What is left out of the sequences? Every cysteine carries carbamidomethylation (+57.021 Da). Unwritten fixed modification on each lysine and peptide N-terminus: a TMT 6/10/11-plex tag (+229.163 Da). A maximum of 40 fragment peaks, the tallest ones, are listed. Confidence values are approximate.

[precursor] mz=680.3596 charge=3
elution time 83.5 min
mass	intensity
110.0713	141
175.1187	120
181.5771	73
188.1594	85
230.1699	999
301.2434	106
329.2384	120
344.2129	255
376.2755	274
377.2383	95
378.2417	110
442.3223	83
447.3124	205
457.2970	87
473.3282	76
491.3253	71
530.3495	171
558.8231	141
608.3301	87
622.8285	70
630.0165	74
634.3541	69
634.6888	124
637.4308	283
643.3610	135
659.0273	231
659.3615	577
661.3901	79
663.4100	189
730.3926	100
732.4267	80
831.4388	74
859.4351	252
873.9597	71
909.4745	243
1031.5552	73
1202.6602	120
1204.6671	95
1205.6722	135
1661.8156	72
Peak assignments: 376.2755 [y1], 447.3124 [y2], 344.2129 [b1], 457.2970 [b2], 643.3610 [b4], 730.3926 [b5], 859.4351 [b6], 530.3495 [y3-CH4SO], 661.3901 [y4-CH4SO], 732.4267 [y5-CH4SO], 831.4388 [a6], 659.0273 [precursor-CH4SO³⁺], 230.1699 [intact tag]
Sequence: NLGESEIRDAMM[Oxidation]AK
Match probability: 0.50
Runners-up: NLGESEIRDAM[Oxidation]MAK (confidence 0.50)
The doubt is over which residue is modified.
Source protein: 26S proteasome non-ATPase regulatory subunit 6 (Psmd6, Q99JI4)
Position in protein: 94-107
Species: Mus musculus

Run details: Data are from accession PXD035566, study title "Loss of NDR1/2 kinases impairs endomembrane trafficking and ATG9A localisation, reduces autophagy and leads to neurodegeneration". The specimen is from Mus musculus. The sample: strain: C57BL/6J background; material: hippocampus; time: postnatal day 20; extract: total proteome (phospho-enrichment flow-through), high-pH reversed-phase fraction; tmt mix: 5 control and 5 Ndr1/2 double knockout hippocampi; fraction: high-pH fraction 4. Digest: trypsin. Peptides were fragmented with HCD and the spectra were recorded on Orbitrap Eclipse.